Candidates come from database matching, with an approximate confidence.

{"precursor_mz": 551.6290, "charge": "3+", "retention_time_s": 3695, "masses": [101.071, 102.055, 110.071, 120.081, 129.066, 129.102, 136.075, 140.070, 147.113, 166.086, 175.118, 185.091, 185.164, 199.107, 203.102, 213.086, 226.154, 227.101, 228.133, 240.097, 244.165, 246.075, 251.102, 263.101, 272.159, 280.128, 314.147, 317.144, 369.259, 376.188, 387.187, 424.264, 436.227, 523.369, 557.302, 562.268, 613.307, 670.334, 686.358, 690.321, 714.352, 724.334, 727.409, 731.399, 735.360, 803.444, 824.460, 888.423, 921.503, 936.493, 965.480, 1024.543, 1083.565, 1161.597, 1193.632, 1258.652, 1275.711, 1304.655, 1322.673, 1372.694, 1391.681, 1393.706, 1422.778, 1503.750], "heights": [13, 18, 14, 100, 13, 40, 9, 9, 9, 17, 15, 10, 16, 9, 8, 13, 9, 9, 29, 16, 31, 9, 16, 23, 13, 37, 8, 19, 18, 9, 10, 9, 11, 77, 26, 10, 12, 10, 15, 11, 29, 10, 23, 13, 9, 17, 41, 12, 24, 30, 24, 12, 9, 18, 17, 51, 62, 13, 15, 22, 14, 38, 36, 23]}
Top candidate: ETFPRTPPGINQAPK, probability 0.99
PTMs: none | Molecular formula: C74H117N21O22 | Monoisotopic mass: 1651.8682 Da | Precursor error: -1.8 ppm | Source protein: Mitotic interactor and substrate of PLK1 (Misp, Q9D279) | Organism: Mus musculus | Measured neutral mass: 1651.865 Da | Residues the ladder does not order: E1-T2, P4-P7, G9-I10, N11-A13
What each peak is: 120.08 (F immonium), 1275.71 (y12+), 824.46 (y8+), 129.10 (y1-H2O+), 1422.78 (y13+), 244.17 (y2+), 714.35 (b6-H2O+), 557.30 (y5+), 965.48 (b9-H2O+), 727.41 (y7+), 102.06 (a1+), 101.07 (Q immonium), 213.09 (b2-H2O+), 613.31 (b5-H2O+), 226.15 (y2-H2O+), 147.11 (y1+), 314.15 (internal NQA), 203.10 (a2+)

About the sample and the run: The sample was sourced from Mus musculus. Undigested sample; no protease applied. Tandem mass spectra were obtained on Q Exactive.